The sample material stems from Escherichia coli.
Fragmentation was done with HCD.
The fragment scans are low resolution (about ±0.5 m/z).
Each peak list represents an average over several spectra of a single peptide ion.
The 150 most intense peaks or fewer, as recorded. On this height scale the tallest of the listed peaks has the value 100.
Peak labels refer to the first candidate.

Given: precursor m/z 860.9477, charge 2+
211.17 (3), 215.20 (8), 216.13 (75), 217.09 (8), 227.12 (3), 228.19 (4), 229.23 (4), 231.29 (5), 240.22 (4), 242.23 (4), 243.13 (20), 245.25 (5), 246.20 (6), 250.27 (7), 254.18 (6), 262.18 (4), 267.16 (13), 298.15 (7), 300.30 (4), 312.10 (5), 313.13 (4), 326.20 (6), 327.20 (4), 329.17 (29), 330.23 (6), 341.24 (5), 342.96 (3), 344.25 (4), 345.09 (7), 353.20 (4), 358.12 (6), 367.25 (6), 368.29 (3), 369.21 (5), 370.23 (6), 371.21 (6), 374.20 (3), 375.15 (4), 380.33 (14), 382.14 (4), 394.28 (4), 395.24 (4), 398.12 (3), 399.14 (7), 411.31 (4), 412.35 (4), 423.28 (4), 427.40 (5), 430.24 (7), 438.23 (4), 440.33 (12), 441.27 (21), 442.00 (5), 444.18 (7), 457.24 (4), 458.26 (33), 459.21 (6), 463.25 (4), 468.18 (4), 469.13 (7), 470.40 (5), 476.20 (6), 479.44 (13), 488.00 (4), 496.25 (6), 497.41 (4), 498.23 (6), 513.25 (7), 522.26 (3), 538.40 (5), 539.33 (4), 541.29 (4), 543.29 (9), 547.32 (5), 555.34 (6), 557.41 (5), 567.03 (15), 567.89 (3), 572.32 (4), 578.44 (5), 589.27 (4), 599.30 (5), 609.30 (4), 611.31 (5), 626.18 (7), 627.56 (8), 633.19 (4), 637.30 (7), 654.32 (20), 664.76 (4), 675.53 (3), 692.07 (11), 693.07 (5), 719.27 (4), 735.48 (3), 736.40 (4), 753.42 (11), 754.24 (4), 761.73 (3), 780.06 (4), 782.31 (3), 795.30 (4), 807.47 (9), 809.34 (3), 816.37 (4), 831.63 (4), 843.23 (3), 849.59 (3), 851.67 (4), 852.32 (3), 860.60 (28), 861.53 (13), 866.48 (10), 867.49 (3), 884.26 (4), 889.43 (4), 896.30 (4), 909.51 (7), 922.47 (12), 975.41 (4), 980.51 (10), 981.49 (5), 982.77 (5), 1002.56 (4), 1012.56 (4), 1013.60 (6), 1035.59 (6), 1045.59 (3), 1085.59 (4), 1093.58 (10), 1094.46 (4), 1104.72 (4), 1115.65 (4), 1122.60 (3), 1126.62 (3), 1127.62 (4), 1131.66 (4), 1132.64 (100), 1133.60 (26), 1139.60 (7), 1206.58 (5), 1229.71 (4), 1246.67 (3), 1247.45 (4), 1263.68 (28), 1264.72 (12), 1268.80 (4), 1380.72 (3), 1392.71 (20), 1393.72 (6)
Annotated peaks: [(380.33, "y3"), (479.44, "y4"), (578.44, "y5"), (807.47, "y7"), (922.47, "y8"), (1035.59, "y9"), (1132.64, "y10"), (567.03, "y10 2+"), (1263.68, "y11"), (1392.71, "y12"), (753.42, "y13 2+"), (216.13, "b2"), (329.17, "b3"), (458.26, "b4"), (589.27, "b5"), (243.13, "y2-H2O"), (1246.67, "y11-NH3"), (312.10, "b3-NH3"), (440.33, "b4-H2O"), (441.27, "b4-NH3"), (572.32, "b5-NH3"), (430.24, "a4"), (459.21, "b4 isotope"), (1133.60, "y10 isotope"), (1264.72, "y11 isotope"), (1393.72, "y12 isotope")]
Rank 1: SQIEMPIDDNVVL[+6.0201]NK
ID confidence: 99%
Monoisotopic mass: 1719.8809 Da
Intensity explained: 43%